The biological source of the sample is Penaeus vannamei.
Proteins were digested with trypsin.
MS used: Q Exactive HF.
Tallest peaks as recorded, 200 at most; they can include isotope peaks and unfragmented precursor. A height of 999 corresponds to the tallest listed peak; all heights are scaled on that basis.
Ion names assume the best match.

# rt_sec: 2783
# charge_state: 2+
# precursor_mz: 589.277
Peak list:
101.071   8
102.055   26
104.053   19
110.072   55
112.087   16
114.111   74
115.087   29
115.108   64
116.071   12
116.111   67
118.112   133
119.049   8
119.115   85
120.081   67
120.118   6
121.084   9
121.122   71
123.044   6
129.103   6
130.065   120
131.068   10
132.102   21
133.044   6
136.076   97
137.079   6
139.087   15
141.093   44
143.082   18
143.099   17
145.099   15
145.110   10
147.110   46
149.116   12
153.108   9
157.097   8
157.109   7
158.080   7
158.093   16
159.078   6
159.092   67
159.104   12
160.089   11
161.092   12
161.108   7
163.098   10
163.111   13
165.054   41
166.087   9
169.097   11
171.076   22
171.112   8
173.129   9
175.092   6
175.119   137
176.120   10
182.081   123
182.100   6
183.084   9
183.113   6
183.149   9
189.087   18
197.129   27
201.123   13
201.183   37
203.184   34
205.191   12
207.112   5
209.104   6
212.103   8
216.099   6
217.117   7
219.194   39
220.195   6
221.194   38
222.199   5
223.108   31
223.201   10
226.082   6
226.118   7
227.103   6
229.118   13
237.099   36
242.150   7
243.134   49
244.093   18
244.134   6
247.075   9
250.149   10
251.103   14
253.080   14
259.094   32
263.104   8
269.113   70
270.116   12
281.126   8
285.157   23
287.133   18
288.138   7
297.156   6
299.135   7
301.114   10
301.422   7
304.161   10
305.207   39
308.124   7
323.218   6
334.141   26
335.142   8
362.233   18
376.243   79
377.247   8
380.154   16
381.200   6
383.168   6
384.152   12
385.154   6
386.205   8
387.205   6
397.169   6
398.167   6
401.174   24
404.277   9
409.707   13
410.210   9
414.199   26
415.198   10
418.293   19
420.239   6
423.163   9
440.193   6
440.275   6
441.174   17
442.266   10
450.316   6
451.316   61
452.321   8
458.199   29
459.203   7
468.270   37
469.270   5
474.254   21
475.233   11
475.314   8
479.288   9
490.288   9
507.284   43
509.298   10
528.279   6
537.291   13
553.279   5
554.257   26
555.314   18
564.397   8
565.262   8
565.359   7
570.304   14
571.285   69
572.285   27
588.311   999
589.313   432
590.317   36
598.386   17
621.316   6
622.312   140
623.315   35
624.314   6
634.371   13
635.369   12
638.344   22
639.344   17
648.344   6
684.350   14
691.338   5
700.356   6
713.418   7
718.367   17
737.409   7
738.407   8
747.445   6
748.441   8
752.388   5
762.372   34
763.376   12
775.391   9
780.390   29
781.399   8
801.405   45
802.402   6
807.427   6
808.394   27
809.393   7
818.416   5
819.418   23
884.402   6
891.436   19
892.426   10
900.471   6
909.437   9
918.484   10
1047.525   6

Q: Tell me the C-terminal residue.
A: Tyrosine (Y).

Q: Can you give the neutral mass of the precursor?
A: A neutral mass of 1176.539 Da follows from (m/z − 1.00728) × 2.

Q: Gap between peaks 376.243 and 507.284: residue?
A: The two peaks differ by 131.041; this matches methionine (M), residue mass 131.040.

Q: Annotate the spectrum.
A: 104.053 is M immonium | 114.111 is reporter | 115.108 is reporter | 116.111 is reporter | 118.112 is reporter | 119.115 is reporter | 120.118 is reporter | 121.122 is reporter | 136.076 is Y immonium | 137.079 is Y immonium 13C | 159.092 is W immonium | 182.081 is y1 | 183.084 is y1 13C | 251.103 is y2-H2O | 269.113 is y2 | 270.116 is y2 13C | 376.243 is b1 | 377.247 is b1 13C | 479.288 is a2 | 507.284 is b2 | 622.312 is b3 | 623.315 is b3 13C | 624.314 is b3 13C2 | 780.390 is a4 | 781.399 is a4 13C | 808.394 is b4 | 809.393 is b4 13C | 891.436 is b5-H2O | 909.437 is b5

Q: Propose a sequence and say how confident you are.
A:
  [+304.2054]-AMDWTSY, probability 98%